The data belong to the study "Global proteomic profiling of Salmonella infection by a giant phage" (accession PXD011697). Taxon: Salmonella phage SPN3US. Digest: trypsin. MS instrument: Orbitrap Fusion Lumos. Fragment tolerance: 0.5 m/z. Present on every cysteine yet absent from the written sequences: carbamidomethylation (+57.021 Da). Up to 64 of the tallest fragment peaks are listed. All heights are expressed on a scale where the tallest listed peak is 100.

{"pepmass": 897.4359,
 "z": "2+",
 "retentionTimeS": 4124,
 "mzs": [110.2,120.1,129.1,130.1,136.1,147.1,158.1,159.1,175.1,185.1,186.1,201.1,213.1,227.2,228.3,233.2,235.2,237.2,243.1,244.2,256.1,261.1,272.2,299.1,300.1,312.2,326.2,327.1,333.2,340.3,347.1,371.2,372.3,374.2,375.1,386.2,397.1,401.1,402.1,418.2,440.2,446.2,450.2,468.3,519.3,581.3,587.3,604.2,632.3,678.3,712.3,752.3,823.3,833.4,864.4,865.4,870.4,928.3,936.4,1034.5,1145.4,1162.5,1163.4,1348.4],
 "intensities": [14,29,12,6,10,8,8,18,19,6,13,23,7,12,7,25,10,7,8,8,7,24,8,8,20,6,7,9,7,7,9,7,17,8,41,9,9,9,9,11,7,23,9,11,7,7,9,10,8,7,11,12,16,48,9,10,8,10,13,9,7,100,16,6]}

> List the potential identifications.
  FINAWPEIAGNYNER [99%]

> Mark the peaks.
136.1  Y immonium
158.1  y1-NH3
159.1  W immonium
175.1  y1
233.2  a2
243.1  b2-H2O
261.1  b2
347.1  a3
375.1  b3
401.1  y3-NH3
418.2  y3 or a4
446.2  b4
581.3  y4
604.2  a5
632.3  b5
678.3  y5-NH3
712.3  b6-NH3
752.3  y6
823.3  y7
936.4  y8
1162.5  y10
1163.4  y10 iso1

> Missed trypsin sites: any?
No missed cleavages.